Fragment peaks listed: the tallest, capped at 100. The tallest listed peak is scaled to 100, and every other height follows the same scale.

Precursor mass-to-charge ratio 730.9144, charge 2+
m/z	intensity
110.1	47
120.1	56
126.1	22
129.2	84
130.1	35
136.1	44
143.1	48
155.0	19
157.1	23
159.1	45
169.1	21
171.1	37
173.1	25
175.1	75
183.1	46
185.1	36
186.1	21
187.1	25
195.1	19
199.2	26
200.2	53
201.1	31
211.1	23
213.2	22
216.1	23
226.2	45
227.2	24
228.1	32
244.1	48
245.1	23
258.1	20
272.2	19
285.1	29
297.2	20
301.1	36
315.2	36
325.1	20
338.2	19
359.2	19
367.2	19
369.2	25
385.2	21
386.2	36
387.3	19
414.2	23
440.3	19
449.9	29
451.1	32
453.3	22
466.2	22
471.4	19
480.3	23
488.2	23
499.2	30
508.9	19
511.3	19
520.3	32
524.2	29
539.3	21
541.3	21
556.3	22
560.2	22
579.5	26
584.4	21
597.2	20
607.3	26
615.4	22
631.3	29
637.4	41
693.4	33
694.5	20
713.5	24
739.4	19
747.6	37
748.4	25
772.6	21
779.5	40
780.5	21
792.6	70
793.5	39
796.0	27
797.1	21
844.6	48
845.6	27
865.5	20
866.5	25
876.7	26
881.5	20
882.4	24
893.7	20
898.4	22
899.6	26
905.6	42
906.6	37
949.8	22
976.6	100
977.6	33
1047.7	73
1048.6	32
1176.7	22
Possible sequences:
- GLNEAAIVNKYLR | near certain
Modifications: none
Theoretical neutral mass: 1459.8147 Da
Precursor error: -0.3 ppm
Explained intensity: 29%
Cleavages seen: 9 of 12
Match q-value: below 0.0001
Protein match: Myomesin-1 (Myom1, Q62234)
Residues: 1071-1083
Precursor neutral mass: 1459.814 Da
Residues whose order the peaks leave open: G1-L2, K10-L12
Annotation: {"976.6": "y8", "175.1": "y1", "1047.7": "y9", "792.6": "y6", "143.1": "a2", "136.1": "imm. Y", "905.6": "y7", "793.5": "y6 M+1", "171.1": "b2", "386.2": "a4", "693.4": "y5", "977.6": "y8 M+1", "1048.6": "y9 M+1", "285.1": "b3", "579.5": "y4", "882.4": "b9", "414.2": "b4", "1176.7": "y10", "453.3": "y7++", "556.3": "b6", "539.3": "b6-NH3", "865.5": "b9-NH3"}

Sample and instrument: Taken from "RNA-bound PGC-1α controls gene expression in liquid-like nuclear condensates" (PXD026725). Organism(s): Mus musculus. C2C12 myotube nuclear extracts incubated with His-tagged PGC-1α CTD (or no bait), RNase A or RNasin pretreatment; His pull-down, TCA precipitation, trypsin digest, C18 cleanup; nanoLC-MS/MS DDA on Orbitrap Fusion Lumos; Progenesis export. Proteins were cut into peptides with trypsin. Fragment masses are of low resolution, good to about 0.5 m/z.